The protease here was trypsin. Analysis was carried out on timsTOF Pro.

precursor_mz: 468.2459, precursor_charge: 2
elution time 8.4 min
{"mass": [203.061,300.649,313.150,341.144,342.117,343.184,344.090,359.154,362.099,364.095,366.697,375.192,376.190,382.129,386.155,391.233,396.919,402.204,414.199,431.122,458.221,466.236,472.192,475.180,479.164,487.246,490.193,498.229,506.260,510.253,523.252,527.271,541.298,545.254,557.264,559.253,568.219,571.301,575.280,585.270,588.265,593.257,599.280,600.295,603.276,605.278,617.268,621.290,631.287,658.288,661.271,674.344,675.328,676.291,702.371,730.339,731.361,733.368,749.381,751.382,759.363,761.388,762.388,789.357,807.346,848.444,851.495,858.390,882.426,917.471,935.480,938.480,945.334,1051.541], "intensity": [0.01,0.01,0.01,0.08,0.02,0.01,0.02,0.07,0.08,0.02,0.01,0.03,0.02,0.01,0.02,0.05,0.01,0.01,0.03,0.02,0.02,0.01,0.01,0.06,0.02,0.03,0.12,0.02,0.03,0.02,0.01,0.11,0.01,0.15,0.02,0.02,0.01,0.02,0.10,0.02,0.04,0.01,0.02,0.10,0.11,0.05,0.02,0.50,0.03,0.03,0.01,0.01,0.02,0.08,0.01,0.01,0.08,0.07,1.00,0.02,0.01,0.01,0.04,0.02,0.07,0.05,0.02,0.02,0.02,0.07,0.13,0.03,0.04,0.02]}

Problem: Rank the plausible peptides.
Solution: SVKDDMLK
Posterior probability: 99%

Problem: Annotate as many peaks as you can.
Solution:
  359.15 int KDD
  362.10 int DDM
  375.19 y6^2
  391.23 y3
  458.22 int VKDD
  475.18 int DDML
  490.19 int KDDM
  506.26 y4
  545.25 b5
  603.28 y5-18
  621.29 y5
  658.29 b6-18
  676.29 b6
  731.36 y6-18
  749.38 y6
  848.44 y7
  935.48 prec

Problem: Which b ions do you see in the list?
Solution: b5 and b6.

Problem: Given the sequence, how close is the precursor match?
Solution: A theoretical m/z of 468.2470 puts the error at -2.3 ppm.